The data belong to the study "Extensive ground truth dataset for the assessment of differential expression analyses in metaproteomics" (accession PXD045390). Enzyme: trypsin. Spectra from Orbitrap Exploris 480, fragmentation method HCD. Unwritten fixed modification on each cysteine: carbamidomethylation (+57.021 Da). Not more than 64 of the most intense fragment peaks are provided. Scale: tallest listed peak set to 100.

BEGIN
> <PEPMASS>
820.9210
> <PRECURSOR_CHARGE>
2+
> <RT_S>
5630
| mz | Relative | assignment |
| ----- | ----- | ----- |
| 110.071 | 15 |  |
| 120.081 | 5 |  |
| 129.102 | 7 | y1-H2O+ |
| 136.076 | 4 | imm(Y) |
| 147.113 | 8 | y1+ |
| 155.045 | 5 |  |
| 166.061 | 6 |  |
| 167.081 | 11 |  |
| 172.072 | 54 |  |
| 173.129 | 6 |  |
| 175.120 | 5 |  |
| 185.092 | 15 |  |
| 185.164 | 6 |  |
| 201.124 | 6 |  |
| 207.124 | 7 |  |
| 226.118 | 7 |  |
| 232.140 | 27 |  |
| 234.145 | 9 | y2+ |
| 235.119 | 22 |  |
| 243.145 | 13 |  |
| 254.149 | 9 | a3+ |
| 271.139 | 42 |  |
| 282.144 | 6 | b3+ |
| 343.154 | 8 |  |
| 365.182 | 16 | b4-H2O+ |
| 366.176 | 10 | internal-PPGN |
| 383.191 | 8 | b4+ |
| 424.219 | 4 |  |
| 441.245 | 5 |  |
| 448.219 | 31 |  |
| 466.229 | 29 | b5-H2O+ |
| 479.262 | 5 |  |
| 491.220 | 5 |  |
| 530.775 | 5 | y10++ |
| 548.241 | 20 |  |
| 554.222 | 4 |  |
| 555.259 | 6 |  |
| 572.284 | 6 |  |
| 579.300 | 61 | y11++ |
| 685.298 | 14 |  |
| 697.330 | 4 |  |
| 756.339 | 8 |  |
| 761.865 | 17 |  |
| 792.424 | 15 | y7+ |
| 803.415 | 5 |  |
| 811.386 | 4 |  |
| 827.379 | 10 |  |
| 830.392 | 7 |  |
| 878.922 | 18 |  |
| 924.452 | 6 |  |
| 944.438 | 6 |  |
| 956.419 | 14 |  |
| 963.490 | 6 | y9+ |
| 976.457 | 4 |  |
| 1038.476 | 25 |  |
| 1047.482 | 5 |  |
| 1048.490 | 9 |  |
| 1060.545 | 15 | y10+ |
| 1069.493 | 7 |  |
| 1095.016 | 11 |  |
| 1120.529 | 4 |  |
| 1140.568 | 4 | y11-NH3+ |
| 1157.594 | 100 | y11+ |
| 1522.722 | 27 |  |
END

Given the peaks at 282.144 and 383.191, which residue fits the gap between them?
The observed gap, 101.047, agrees with the residue mass of threonine (T), 101.048.

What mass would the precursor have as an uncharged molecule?
1639.827 Da, which is the difference m/z − 1.00728 multiplied by 2.

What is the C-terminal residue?
Lysine, i.e. K.

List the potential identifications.
[Gln->pyro-Glu]-QGITTPPGNPAYNISK
Match probability: 99%
Apparently also in the isolation window: GNVLGMMPHPENLIEAAHGGSDGR (3+), giving b2+ 172.072, y1+ 175.120, y2+ 232.140, b3+ 271.139, b5+ 441.245, y5+ 491.220, y6+ 548.241, b6+ 572.284, y7+ 685.298, y8+ 756.339, y9+ 827.379, y10+ 956.419, y15+ 1522.722